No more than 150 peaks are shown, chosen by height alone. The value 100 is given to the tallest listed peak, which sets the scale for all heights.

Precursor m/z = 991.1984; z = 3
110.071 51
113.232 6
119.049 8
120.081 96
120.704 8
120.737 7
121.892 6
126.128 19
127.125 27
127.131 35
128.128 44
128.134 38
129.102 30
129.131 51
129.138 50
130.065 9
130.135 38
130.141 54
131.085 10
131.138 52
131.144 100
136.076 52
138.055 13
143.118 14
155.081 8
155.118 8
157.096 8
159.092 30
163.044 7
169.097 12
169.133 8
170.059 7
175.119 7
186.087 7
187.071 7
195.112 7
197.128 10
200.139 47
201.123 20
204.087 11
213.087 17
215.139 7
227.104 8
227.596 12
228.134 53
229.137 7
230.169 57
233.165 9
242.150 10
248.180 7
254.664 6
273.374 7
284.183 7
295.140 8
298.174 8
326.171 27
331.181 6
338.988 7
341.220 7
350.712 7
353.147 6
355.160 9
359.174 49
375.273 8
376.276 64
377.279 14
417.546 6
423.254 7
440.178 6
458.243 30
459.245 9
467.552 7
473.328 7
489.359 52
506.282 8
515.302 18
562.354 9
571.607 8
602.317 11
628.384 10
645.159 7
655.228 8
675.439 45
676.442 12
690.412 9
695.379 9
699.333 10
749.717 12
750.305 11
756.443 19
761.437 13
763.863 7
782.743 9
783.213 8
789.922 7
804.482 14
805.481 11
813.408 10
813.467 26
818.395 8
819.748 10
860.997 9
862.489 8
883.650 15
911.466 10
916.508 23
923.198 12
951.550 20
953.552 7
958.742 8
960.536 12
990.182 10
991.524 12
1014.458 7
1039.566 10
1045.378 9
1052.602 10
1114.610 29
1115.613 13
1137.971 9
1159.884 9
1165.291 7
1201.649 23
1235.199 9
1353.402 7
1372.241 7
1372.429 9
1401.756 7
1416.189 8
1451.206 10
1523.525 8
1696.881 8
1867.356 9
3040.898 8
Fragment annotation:
immonium F	120.081
reporter ion	126.128
reporter ion	127.125
reporter ion	127.131
reporter ion	128.128
reporter ion	128.134
reporter ion	129.131
reporter ion	129.138
reporter ion	130.135
reporter ion	130.141
reporter ion	131.138
reporter ion	131.144
immonium Y	136.076
immonium W	159.092
int(AGG)	186.087
a_2	200.139
b_2	228.134
b_2 13C	229.137
tag ion	230.169
int(IPD)	326.171
a_3	331.181
b_3	359.174
y_1	376.276
y_1 13C	377.279
b_4	458.243
b_4 13C	459.245
y_2	489.359
int(PDLYL)	602.317
y_3	675.439
y_3 13C	676.442
y_4	804.482
y_4 13C	805.481
y_5	951.550
y_6	1114.610
y_6 13C	1115.613
y_7	1201.649
y_9	1401.756
Ranked matches:
- NIMVIPDLYLNAGGVTVSYFEWLK[TMT6plex], high, 90%
Chemical formula: C138[13C]4H216N29[15N]O37S
Calculated mass: 2970.5768 Da
Precursor mass error: -1.2 ppm
Backbone bonds with an ion: 11 of 23
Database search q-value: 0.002
From protein: Glutamate dehydrogenase 1, mitochondrial (Glud1, P26443)
Protein positions: 421-444
Organism: Mus musculus
Stretches of unproven order: N1-I2, I5-V15, T16-V17

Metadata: The sample under study is from Mus musculus. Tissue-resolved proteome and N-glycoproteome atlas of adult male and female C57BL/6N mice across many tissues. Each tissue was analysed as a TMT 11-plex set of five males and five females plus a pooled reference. Sample conditions: strain: C57BL/6N; sex: male and female mixed in TMT set. Peptides were generated by digestion with trypsin. These are HCD spectra acquired on Orbitrap Exploris 240.